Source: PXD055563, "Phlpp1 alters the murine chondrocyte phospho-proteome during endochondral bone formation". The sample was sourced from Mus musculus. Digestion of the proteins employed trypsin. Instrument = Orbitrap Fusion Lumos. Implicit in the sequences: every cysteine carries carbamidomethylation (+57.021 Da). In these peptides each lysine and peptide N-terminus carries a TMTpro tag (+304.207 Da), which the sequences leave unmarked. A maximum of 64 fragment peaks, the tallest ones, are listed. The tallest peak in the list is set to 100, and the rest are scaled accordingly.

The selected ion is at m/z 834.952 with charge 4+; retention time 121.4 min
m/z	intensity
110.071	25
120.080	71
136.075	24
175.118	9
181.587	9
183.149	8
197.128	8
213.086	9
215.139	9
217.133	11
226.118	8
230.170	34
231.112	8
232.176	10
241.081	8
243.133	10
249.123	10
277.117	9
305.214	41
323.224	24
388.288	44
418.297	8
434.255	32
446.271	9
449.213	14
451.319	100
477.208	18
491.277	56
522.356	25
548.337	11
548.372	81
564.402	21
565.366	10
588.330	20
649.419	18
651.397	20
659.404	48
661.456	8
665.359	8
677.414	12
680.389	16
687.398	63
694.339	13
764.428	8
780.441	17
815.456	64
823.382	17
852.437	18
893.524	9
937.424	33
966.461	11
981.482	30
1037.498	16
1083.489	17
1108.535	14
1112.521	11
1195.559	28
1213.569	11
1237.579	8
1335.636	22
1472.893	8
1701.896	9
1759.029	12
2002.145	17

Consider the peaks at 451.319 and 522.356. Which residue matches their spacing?
Between the peaks lies a gap of 71.037, matching alanine (A), for which the residue mass is 71.037.

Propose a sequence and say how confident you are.
EGPVQFEEDPFGLDKFLEEAK - firm

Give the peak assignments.
451.319 is y1; 522.356 is y2; 651.397 is y3; 780.441 is y4; 893.524 is y5; 1472.893 is y7; 2002.145 is y12; 434.255 is b1; 491.277 is b2; 588.330 is b3; 687.398 is b4; 815.456 is b5; 1335.636 is b9; 659.404 is a4; 120.080 is imm. F; 305.214 is intact tag

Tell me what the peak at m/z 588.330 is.
Ion: b3. m/z: 588.330. Corresponds to the first 3 residues (EGP), charge 1+.

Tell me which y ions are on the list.
y1, y2, y3, y4, y5, y7 and y12.

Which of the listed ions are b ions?
b1, b2, b3, b4, b5 and b9.